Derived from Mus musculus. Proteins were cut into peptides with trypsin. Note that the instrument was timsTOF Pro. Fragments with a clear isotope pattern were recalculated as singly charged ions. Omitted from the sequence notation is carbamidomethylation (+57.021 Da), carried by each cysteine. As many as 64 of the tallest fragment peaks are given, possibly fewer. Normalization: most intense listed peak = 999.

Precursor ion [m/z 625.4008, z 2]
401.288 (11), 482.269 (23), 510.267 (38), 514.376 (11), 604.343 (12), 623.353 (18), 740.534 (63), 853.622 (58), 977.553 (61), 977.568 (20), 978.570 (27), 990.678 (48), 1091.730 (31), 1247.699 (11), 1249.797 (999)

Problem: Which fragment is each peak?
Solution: 401.288 = y3 | 482.269 = a5 | 510.267 = b5 | 514.376 = y4 | 623.353 = b6 | 740.534 = y6 | 853.622 = y7 | 990.678 = y8 | 1091.730 = y9 | 1249.797 = p

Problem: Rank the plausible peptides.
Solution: SATHLLILLIR
Conf.: 0.99

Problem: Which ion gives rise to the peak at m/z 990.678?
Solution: Identity of m/z 990.678: y8 - the last 8 residues (HLLILLIR), charge 1+.

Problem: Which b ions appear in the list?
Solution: b5 and b6.

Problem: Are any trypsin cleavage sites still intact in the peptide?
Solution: No site was missed.

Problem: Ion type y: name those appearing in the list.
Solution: y3, y4, y6, y7, y8 and y9.